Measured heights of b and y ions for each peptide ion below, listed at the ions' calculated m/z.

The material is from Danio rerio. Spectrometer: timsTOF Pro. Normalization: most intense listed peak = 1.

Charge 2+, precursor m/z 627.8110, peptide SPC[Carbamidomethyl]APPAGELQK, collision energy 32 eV
m/z 574.320, intensità 1.00 <y5>
m/z 839.462, intensità 0.67 <y8>
m/z 867.367, intensità 0.67 <b9>
m/z 517.298, intensità 0.63 <y4>
m/z 1070.530, intensità 0.58 <y10>
m/z 345.123, intensità 0.46 <b3>
m/z 416.160, intensità 0.46 <b4>
m/z 388.255, intensità 0.43 <y3>
m/z 645.357, intensità 0.28 <y6>
m/z 681.302, intensità 0.26 <b7>
m/z 275.171, intensità 0.21 <y2>
m/z 513.213, intensità 0.17 <b5>
m/z 742.409, intensità 0.11 <y7>
m/z 910.499, intensità 0.11 <y9>

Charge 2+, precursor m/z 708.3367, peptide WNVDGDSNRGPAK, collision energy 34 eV
m/z 642.368, intensità 1.00 <y6>
m/z 729.400, intensità 0.77 <y7>
m/z 687.273, intensità 0.61 <b6>
m/z 528.325, intensità 0.57 <y5>
m/z 515.225, intensità 0.55 <b4>
m/z 372.224, intensità 0.36 <y4>
m/z 1115.544, intensità 0.34 <y11>
m/z 400.198, intensità 0.32 <b3>
m/z 315.203, intensità 0.29 <y3>
m/z 1229.587, intensità 0.29 <y12>
m/z 844.427, intensità 0.16 <y8>
m/z 901.449, intensità 0.13 <y9>
m/z 1016.476, intensità 0.13 <y10>
m/z 301.130, intensità 0.12 <b2>

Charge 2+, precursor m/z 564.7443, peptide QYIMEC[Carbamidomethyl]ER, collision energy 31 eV
m/z 593.235, intensità 1.00 <y4>
m/z 724.275, intensità 0.92 <y5>
m/z 464.192, intensità 0.46 <y3>
m/z 837.359, intensità 0.41 <y6>
m/z 304.162, intensità 0.23 <y2>
m/z 405.213, intensità 0.13 <b3>
m/z 665.296, intensità 0.11 <b5>
m/z 292.129, intensità 0.10 <b2>
m/z 536.254, intensità 0.08 <b4>
m/z 1000.423, intensità 0.08 <y7>
m/z 954.370, intensità 0.03 <b7>